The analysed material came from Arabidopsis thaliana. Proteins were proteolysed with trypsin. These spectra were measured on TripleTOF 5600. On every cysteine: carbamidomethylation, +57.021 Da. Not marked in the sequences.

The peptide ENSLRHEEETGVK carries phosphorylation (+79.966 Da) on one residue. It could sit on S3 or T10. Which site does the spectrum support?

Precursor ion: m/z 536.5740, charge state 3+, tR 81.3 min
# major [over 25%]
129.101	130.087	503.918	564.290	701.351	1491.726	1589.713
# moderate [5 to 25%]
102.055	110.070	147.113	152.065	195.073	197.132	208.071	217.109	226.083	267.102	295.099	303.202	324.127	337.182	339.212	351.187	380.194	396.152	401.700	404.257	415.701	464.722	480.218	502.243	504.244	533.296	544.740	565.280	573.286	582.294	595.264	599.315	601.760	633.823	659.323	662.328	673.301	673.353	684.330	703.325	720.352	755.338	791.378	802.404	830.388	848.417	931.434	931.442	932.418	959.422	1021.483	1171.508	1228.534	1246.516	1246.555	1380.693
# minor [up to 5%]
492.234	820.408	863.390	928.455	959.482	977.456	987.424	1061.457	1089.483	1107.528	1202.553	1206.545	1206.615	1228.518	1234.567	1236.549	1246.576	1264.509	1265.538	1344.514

Position of the modification: S3. Written out: ENS[+79.9663]LRHEEETGVK. The observation of y4 at 404.257, y5 at 533.296 and y6 at 662.328 is consistent with S3 and inconsistent with T10.

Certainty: 99%
Peak identities: 102.055: a1, 110.070: imm. H, 129.101: y1-H2O, 130.087: y1-NH3, 147.113: y1, 226.083: b2-H2O, 303.202: y3, 396.152: HEE internal, 404.257: y4, 464.722: y8 2+, 503.918: precursor-H3PO4 3+, 533.296: y5, 582.294: b5-H3PO4, 599.315: y10 2+, 633.823: y11-H3PO4 2+, 662.328: y6, 791.378: y7, 848.417: b7-H3PO4, 928.455: y8, 977.456: b8-H3PO4, 1344.514: b11-H2O, 1380.693: y12-H3PO4